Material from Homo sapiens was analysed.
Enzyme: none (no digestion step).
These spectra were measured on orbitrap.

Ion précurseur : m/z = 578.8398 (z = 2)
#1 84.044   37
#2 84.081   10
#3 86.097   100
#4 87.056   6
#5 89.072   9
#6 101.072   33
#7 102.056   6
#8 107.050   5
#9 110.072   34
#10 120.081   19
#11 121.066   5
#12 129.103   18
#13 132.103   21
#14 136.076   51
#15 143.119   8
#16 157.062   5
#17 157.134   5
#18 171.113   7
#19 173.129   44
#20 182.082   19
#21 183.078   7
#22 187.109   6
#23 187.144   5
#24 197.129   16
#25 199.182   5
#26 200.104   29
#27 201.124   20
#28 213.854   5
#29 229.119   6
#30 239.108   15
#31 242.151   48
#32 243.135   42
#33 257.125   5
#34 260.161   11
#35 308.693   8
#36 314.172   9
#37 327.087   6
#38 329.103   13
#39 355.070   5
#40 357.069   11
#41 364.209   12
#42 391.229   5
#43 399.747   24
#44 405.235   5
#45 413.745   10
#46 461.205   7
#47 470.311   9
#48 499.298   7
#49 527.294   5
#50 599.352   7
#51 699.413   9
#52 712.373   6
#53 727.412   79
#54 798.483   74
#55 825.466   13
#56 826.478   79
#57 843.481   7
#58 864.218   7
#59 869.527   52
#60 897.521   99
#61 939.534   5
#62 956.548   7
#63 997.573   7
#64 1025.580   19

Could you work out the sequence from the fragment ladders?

With a charge of 2+, the precursor at m/z 578.8398 amounts to 1155.665 Da as a neutral molecule.

y ladder, starting at 19.018 for water plus a proton, read from the C-terminus:
y1 132.103: +113.085 = L/I
y2 260.161: +128.058 = Q
y ion 843.481: +583.320 = residues not identified by this step
y ion 956.548: +113.067 = L/I
Delta (MH+ - last y): 200.12 = possibly L/I + S, or T + V

The b series goes from the N-terminus, and its starting value is a proton (1.007):
b2 201.124: +200.117 = possibly L/I + S, or T + V
b4 470.311: +269.187 = possibly L/I + R
b5 599.352: +129.041 = E
b6 727.412: +128.060 = Q
b7 826.478: +99.066 = V
b8 897.521: +71.043 = A
b9 1025.580: +128.059 = Q
Difference between MH+ less water and the last b ion: 113.08 = L/I

b 470.311 plus y 843.481 differs from the neutral mass plus two protons by 156.11 = R

Reading, N- to C-terminus: <gap 200.117>LREQVAQL (unresolved stretches are given as masses). L is written for L/I.

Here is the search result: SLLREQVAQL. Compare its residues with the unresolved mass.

SL accounts for the 200.117 gap (calc. 200.116).
Total: 1155.661 Da calculated, 1155.665 Da from the precursor.

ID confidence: firm, 99%
What each peak is: immonium E-H2O = 84.04, immonium L/I = 86.10, immonium Q = 101.07, immonium E = 102.06, y1 = 132.10, int(VA-CO) = 143.12, int(VA) = 171.11, a2 = 173.13, int(AQ) = 200.10, b2 = 201.12, y2-H2O = 242.15, y2-NH3 = 243.14, y2 = 260.16, y3-NH3 = 314.17, b6(2+) = 364.21, b7-NH3(2+) = 405.24, b7(2+) = 413.75, b4 = 470.31, int(LREQ) = 527.29, b5 = 599.35, a6 = 699.41, b6 = 727.41, a7 = 798.48, y7-H2O = 825.47, b7 = 826.48, y7 = 843.48, a8 = 869.53, b8 = 897.52, y8-NH3 = 939.53, y8 = 956.55, b9 = 1025.58